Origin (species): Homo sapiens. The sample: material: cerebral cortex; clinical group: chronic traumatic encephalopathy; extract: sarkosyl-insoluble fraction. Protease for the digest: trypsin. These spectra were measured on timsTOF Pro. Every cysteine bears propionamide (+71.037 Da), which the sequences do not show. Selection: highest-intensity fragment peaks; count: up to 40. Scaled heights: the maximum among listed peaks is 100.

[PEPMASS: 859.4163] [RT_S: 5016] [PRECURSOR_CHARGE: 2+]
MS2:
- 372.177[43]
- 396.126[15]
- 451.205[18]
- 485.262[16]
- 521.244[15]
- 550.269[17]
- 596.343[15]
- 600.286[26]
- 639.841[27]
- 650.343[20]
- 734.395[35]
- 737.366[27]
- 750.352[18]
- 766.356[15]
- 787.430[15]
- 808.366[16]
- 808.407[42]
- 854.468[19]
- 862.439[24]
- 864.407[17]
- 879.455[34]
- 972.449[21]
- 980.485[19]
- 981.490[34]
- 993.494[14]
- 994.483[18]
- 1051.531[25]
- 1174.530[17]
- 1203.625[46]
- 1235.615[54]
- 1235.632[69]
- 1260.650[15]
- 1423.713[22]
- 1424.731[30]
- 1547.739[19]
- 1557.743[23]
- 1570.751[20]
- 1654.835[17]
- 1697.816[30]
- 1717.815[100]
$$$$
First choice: FM[+15.9949]YGPLDMVTLTGEK (prob. 90%)
Elemental formula: C77H120N16O24S2
Calculated mass: 1716.8103 Da
Intensity explained: 20%
Taxon: Homo sapiens
Order not fixed by the main ion series: P5-L6, D7-K15
Annotated peaks: 993.494 y9; 1203.625 y11 +PL; 1260.650 y12 +G; 1423.713 y13 +Y; 1570.751 y14 +M[+15.9949]; 1717.815 prec